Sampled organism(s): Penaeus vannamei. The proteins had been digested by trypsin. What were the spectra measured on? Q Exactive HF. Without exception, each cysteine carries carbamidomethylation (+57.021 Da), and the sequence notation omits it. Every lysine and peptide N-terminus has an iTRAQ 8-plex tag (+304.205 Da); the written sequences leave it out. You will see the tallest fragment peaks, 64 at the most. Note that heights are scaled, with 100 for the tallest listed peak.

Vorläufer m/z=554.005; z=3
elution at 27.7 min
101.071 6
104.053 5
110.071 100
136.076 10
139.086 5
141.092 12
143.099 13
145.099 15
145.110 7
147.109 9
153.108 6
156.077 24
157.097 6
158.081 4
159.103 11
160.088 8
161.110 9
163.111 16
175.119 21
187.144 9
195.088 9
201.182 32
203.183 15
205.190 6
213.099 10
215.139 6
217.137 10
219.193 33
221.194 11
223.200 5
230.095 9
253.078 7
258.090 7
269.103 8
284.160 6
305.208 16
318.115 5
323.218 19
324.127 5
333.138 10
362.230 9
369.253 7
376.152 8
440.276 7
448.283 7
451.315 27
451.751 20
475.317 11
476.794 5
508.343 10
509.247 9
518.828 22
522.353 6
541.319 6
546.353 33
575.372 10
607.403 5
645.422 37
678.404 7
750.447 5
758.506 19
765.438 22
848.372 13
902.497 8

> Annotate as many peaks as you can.
451.315 -> y1 +K, 765.438 -> y4 +GEQ, 902.497 -> y5 +H, 451.751 -> y5²⁺, 362.230 -> b1 +G, 475.317 -> b2 +I, 546.353 -> b3 +A, 645.422 -> b4 +V, 758.506 -> b5 +I, 448.283 -> b6²⁺ +H, 476.794 -> b7²⁺ +G, 541.319 -> b8²⁺ +E, 324.127 -> internal HGE, 101.071 -> Q immonium, 110.071 -> H immonium

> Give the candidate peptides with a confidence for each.
GIAVIHGEQK
P(correct): 99%

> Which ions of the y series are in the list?
y1, y4 and y5.

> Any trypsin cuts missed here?
The peptide contains none.

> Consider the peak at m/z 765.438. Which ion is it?
The signal at m/z 765.438 corresponds to y4, namely the last 4 residues (GEQK), charge 1+.